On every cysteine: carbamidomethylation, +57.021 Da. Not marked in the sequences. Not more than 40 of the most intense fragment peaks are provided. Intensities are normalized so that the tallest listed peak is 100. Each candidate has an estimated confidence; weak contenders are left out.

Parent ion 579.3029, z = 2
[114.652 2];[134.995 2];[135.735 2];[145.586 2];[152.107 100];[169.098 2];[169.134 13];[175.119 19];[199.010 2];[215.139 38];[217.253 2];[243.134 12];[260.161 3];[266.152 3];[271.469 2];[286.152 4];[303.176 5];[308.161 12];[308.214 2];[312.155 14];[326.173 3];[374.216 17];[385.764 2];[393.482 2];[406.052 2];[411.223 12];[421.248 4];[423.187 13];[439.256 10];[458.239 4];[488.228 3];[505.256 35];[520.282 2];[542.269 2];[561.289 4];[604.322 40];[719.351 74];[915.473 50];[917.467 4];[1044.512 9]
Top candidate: LEK[Crotonyl]DVMAQR
Assignment confidence: 99%
PTMs: crotonylation on K3 | Theoretical neutral mass: 1156.5910 Da | Precursor mass error: +0.2 ppm | Source protein: Chaperone protein Skp (skp, P0AEU9) | Protein's organism: Escherichia coli | Neutral mass: 1156.591 Da | Residues the ladder does not order: none
Fragment assignments: [(175.119, "y1"), (215.139, "a2"), (243.134, "b2"), (286.152, "y2-NH3"), (303.176, "y2"), (308.161, "int(EK[Crotonyl]-H2O)"), (312.155, "int(K[Crotonyl]D)"), (326.173, "int(EK[Crotonyl])"), (374.216, "y3"), (411.223, "int(K[Crotonyl]DV)"), (421.248, "b3-H2O"), (439.256, "b3"), (458.239, "y7^2+"), (488.228, "y4-NH3"), (505.256, "y4"), (542.269, "int(K[Crotonyl]DVM)"), (604.322, "y5"), (719.351, "y6"), (915.473, "y7"), (1044.512, "y8")]

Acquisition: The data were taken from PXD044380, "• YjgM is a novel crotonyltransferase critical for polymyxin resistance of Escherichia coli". The sample derives from Escherichia coli. The sample: material: whole-cell protein; genotype: wild type; extract: crotonyl-lysine peptide enrichment. The peptides result from digestion with trypsin. Tandem mass spectra were obtained on Q Exactive by means of HCD fragmentation.